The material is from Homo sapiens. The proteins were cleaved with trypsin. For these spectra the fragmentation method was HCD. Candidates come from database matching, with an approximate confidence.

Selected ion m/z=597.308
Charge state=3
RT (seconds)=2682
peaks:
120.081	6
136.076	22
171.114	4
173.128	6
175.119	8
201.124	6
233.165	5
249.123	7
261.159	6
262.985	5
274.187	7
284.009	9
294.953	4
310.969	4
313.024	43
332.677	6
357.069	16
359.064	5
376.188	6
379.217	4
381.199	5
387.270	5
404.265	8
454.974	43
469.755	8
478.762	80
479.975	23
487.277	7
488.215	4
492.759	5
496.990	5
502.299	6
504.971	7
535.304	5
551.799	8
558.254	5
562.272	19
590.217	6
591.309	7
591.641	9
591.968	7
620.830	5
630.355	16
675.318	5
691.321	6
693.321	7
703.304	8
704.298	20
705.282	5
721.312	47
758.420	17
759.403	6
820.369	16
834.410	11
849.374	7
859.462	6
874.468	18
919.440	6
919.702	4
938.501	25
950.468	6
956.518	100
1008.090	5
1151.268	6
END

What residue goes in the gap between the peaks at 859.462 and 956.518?
gap=97.056; residue=proline (P); residue mass=97.053

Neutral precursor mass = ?
Computed: 1788.902 Da. Method: (m/z − 1.00728) × 3.

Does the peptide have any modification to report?
Yes, record carbamylation on the N-terminus.

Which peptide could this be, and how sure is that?
  [Carbamyl]-IAQSDYIPTQQDVLR (99%)

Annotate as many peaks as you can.
175.119: y1, 387.270: y3, 502.299: y4, 630.355: y5, 758.420: y6, 859.462: y7, 956.518: y8, 478.762: y8^2, 535.304: y9^2, 558.254: b5, 721.312: b6, 834.410: b7, 938.501: y8-H2O, 469.755: y8-H2O^2, 703.304: b6-H2O, 704.298: b6-NH3, 693.321: a6, 591.309: prec-H2O^3, 591.641: prec-NH3^3, 136.076: immonium Y

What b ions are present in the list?
b5, b6 and b7.

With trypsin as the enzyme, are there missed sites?
No site was missed.

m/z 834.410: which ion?
m/z 834.410 represents b7, namely the first 7 residues (IAQSDYI), charge 1+.